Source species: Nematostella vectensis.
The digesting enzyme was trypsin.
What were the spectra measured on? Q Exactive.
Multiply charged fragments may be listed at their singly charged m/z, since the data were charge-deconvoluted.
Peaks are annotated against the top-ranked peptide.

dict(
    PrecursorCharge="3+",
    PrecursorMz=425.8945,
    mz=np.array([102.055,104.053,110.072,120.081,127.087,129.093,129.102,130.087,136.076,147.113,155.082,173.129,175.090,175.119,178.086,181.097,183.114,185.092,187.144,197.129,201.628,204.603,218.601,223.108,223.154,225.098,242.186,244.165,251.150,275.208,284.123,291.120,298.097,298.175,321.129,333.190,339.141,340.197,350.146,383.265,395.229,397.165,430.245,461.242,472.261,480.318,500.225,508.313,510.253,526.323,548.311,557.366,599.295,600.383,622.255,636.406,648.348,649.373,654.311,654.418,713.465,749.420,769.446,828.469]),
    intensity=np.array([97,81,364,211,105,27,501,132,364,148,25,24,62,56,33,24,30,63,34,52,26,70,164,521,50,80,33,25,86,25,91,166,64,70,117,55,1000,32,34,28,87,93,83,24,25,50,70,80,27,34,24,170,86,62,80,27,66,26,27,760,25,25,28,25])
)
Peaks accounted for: 147.113 y1, 187.144 y3^2, 557.366 y5, 654.418 y6, 769.446 y7, 225.098 b2, 339.141 b3, 218.601 b4^2, 622.255 b6, 129.102 y1-18, 130.087 y1-17, 242.186 y2-18, 636.406 y6-18, 321.129 b3-18, 500.225 b10-17^2, 185.092 internal PS, 284.123 internal PAD, 298.175 internal PSL, 395.229 internal PPSL, 508.313 internal PPSLI, 110.072 immonium H
Putative peptide: HSNPADPPSLIK (confident)
Mods: none
Molecular formula: C56H90N16O18
Calculated monoisotopic mass: 1274.6619 Da
Mass error: -0.2 ppm
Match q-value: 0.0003
Protein match: Lysosomal Pro-X carboxypeptidase (NEMVEDRAFT_v1g120931, A7SJW1)
Location: 406-417
Precursor neutral mass: 1274.662 Da